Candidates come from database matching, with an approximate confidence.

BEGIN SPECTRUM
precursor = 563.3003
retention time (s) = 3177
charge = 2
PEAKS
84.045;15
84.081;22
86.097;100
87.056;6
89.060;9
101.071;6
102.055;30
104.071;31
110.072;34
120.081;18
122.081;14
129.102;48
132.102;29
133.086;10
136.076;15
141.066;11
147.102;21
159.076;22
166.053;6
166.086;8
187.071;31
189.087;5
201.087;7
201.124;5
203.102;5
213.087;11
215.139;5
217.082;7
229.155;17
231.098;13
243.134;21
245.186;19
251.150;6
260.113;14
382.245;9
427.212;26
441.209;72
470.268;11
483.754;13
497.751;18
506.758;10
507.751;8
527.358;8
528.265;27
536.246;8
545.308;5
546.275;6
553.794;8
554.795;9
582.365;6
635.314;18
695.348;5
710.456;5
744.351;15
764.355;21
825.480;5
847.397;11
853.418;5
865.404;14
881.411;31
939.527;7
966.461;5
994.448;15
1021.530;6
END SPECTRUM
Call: GENDKSLHLL [0.99]
Formula: C48H80N14O17
Explained intensity: 49%
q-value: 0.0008
From protein: Nuclear factor erythroid 2-related factor 2 (NFE2L2, Q16236)
Protein positions: 544-553
Protein's organism: Homo sapiens
Peaks accounted for: imm. E-H2O (84.045) | imm. K-NH3 (84.081) | imm. L/I (86.097) | imm. N (87.056) | imm. E (102.055) | imm. H (110.072) | y1 (132.102) | a2 (159.076) | b2 (187.071) | SL internal (201.124) | y2 (245.186) | LH internal (251.150) | y3 (382.245) | b8^2 (441.209) | y8^2 (470.268) | b9^2 (497.751) | y5 (582.365) | y6 (710.456) | b7 (744.351) | y7 (825.480) | a8 (853.418) | b8 (881.411) | y8 (939.527)

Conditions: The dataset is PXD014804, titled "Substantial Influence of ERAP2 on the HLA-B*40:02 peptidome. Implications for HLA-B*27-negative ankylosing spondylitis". The origin of the sample is Homo sapiens. Sample conditions: strain: HMy2.C1R transfected with HLA-B*40:02; material: B lymphoblastoid cells; extract: HLA class I-bound peptides (W6/32 immunoaffinity, acid elution). No protease was added before measurement. The mass spectrometer used was Q Exactive, with HCD as the fragmentation method.